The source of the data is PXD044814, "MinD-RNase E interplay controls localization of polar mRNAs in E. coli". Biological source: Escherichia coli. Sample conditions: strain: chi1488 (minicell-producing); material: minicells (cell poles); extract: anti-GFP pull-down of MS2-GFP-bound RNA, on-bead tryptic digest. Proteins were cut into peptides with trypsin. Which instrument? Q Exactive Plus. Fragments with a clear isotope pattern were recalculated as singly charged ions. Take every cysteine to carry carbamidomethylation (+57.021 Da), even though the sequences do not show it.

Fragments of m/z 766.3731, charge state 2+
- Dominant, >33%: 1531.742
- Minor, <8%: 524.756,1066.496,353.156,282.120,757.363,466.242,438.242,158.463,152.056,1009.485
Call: unassigned
Neutral mass: 1530.732 Da